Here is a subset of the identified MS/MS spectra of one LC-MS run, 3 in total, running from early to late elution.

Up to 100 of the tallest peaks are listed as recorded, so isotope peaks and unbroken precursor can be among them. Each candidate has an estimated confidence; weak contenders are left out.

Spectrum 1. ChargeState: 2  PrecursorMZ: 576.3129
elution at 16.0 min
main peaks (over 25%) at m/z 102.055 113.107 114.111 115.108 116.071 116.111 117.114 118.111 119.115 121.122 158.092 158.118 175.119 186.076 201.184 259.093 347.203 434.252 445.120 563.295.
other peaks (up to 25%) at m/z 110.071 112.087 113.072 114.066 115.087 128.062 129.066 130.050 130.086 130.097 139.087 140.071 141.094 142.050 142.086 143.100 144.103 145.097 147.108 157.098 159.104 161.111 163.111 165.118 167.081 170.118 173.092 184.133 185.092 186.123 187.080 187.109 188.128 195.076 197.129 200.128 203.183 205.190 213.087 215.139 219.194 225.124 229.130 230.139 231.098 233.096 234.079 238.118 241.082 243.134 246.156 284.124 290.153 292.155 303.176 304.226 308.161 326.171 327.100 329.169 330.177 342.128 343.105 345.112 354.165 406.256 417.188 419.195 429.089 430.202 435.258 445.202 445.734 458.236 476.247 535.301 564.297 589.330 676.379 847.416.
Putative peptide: [+304.2054]-EEIETAR
Posterior probability: 0.99
Peaks accounted for: y1 = 175.119, y2 = 246.156, y3 = 347.203, y4 = 476.247, y5 = 589.330, b1 = 434.252, b2 = 563.295, b3 = 676.379, y1-NH3 = 158.092, y2-NH3 = 229.130, y3-NH3 = 330.177, y4-H2O = 458.236, a1 = 406.256, a2 = 535.301, immonium E = 102.055, immonium R-NH3 = 112.087, reporter = 113.107, reporter = 114.111, reporter = 115.108, reporter = 116.111, reporter = 117.114, reporter = 118.111, reporter = 119.115, reporter = 121.122, b1+i = 435.258, b2+i = 564.297

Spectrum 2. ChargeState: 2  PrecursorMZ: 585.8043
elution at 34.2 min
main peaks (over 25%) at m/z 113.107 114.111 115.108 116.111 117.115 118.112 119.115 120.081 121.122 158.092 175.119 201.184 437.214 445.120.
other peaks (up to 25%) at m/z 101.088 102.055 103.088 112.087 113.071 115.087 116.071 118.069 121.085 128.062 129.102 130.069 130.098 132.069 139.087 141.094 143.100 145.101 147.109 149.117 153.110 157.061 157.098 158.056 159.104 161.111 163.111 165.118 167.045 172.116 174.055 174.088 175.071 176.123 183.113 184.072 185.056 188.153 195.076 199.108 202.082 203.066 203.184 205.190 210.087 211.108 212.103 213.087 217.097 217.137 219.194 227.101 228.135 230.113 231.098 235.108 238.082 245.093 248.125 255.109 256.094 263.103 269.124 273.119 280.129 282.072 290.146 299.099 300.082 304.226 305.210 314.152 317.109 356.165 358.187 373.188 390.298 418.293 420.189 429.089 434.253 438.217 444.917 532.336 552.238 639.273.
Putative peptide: [+304.2054]-LNSDFDR
Posterior probability: 0.99
Peaks accounted for: y1 = 175.119, y2 = 290.146, y3 = 437.214, y4 = 552.238, y5 = 639.273, b1 = 418.293, b2 = 532.336, y1-NH3 = 158.092, y2-NH3 = 273.119, y3-NH3 = 420.189, a1 = 390.298, int(NSD-H2O) = 299.099, int(NSD) = 317.109, immonium R-NH3 = 112.087, cleaved tag = 305.210, reporter = 113.107, reporter = 114.111, reporter = 115.108, reporter = 116.111, reporter = 117.115, reporter = 118.112, reporter = 119.115, reporter = 121.122, y1+i = 176.123, y3+i = 438.217

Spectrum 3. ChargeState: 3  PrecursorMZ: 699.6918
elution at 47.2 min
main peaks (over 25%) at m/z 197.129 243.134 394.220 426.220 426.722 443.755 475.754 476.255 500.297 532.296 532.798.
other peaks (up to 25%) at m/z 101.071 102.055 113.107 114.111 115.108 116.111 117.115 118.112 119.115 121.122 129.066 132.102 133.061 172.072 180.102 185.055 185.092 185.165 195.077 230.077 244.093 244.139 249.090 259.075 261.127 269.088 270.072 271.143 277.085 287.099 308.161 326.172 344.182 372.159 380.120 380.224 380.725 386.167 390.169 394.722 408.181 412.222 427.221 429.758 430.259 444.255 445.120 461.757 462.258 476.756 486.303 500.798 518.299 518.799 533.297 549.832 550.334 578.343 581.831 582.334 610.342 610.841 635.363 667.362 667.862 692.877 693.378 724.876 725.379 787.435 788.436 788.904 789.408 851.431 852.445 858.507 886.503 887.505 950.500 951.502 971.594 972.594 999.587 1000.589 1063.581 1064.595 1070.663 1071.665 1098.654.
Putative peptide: [+304.2054]-RM[+15.9949]NEVIVGNDQLM[+15.9949]EI
Posterior probability: 0.99
Peaks accounted for: y1 = 132.102, y3 = 408.181, b4 = 851.431, b4^2 = 426.220, b5 = 950.500, b5^2 = 475.754, b6 = 1063.581, b6^2 = 532.296, b7^2 = 581.831, b8^2 = 610.342, b9^2 = 667.362, b10^2 = 724.876, b11^2 = 788.904, y2-H2O = 243.134, y3-CH4SO = 344.182, y3-H2O = 390.169, b4-CH4SO = 787.435, b5-CH4SO = 886.503, b6-CH4SO = 999.587, b7-CH4SO = 1098.654, int(VGN) = 271.143, int(GND) = 287.099, int(VGND) = 386.167, immonium Q = 101.071, immonium E = 102.055, reporter = 113.107, reporter = 114.111, reporter = 115.108, reporter = 116.111, reporter = 117.115, reporter = 118.112, reporter = 119.115, reporter = 121.122, y2-H2O+i = 244.139, b4^2+i = 426.722, b4^2+2i = 427.221, b5^2+i = 476.255, b5^2+2i = 476.756, b6^2+i = 532.798, b6^2+2i = 533.297, b7^2+i = 582.334, b8^2+i = 610.841, b9^2+i = 667.862, b10^2+i = 725.379, b4-CH4SO+i = 788.436, b11^2+i = 789.408, b4+i = 852.445, b5-CH4SO+i = 887.505, b5+i = 951.502, b6-CH4SO+i = 1000.589, b6+i = 1064.595

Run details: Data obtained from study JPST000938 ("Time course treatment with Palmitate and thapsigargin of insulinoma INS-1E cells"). Organism of origin: Rattus rattus. Sample details: material: INS-1E insulinoma cells; strain: INS-1E. Digestion enzyme: trypsin. Mass spectrometer: LTQ Orbitrap Velos. Fragmentation method: HCD.